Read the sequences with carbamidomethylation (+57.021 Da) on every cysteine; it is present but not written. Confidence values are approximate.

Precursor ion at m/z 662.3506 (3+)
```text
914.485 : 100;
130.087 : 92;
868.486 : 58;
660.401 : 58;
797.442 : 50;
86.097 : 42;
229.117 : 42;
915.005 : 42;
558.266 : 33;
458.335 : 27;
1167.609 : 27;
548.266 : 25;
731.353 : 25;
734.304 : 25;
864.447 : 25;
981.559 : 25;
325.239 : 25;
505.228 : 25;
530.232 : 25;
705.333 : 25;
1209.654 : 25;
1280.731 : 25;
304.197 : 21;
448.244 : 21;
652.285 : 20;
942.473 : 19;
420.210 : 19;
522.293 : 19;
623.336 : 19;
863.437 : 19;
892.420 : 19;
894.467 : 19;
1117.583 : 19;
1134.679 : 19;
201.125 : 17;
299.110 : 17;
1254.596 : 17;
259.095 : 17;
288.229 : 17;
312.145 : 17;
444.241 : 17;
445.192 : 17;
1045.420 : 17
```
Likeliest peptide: (+28.03)-EASAGNFADLLAHSDGLIK(+28.03)
Conf.: very likely
Formula: C88H141N23O29
Precursor error: +1.7 ppm
Backbone bonds with an ion: 9 of 18
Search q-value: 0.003
Precursor neutral mass: 1984.030 Da
Stretches of unproven order: S3-F7, A8-L10, S14-D15, G16-L17, I18-K19
Annotation: 86.097 is L/I immonium | 130.087 is a1 | 201.125 is a2 | 229.117 is b2 | 288.229 is y2 | 458.335 is y4 | 660.401 is y6 | 705.333 is b7 | 797.442 is y7 | 868.486 is y8 | 914.485 is y18++ | 981.559 is y9 | 1280.731 is y12

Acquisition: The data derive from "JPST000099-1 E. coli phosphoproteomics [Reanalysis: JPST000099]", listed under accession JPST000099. Source organism: Escherichia coli. Conditions of this sample: extract: phosphopeptide enrichment. Digest: trypsin. Instrument = TripleTOF 5600.